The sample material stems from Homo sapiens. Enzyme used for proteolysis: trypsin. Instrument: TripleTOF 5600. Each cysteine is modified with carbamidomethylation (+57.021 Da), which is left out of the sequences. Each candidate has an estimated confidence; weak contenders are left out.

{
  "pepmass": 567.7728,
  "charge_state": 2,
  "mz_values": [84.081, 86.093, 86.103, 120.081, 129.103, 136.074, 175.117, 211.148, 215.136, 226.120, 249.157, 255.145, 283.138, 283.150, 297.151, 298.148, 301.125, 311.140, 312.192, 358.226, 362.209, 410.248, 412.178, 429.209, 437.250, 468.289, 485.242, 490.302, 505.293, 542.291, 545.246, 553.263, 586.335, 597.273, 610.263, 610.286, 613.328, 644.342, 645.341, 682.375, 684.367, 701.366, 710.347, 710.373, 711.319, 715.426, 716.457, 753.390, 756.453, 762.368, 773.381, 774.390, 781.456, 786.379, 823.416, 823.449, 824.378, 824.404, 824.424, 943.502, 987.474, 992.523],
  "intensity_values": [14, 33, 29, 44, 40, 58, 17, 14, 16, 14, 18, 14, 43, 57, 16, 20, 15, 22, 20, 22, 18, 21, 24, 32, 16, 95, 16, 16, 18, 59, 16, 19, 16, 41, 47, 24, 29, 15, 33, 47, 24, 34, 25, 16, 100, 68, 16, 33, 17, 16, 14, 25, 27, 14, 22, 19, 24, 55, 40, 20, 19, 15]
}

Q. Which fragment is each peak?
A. y1 +R at 175.117, y4 +FCA at 553.263, y5 +G at 610.286, y6 +T at 711.319, y7 +I at 824.404, y8 +Y at 987.474, b2 +FY at 311.140, y8-H2O²⁺ at 485.242, Imm-F at 120.081, Imm-Y at 136.074

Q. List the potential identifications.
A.
1. FYITGFCAR | 90%